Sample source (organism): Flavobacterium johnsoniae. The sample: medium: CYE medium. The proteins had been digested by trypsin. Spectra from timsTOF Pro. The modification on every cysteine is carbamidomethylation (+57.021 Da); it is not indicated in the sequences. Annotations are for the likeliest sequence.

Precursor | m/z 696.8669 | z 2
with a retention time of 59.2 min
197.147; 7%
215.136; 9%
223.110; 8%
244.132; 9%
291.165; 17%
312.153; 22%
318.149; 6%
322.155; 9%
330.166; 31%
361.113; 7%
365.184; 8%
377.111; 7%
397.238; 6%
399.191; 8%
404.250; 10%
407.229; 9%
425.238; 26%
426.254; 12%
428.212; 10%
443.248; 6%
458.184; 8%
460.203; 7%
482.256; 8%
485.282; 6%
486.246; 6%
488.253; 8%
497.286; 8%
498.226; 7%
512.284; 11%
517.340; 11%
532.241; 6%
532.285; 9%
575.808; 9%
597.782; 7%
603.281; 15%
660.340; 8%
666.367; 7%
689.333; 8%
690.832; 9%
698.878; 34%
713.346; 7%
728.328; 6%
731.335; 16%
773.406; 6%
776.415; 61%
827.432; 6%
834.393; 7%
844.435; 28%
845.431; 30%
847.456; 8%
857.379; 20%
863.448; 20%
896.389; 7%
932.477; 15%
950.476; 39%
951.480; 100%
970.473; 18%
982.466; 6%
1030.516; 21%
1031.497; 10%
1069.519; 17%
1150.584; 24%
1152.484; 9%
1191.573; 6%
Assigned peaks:
215.136 → a2
291.165 → y3
312.153 → b3-H2O
330.166 → b3
404.250 → y4
425.238 → b4-H2O
443.248 → b4
517.340 → y5
532.285 → y11²⁺
575.808 → y12²⁺
776.415 → y8
845.431 → y9-H2O
863.448 → y9
932.477 → y10-H2O
950.476 → y10
1150.584 → y12
Peptide call: EISISSGSDILSGK [0.99]
PTMs: none
Explained intensity: 38%
Cleavages seen: 8 of 13
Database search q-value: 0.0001
Precursor neutral mass: 1391.719 Da
Order taken from the database: E1-I2, G7-D9, S12-K14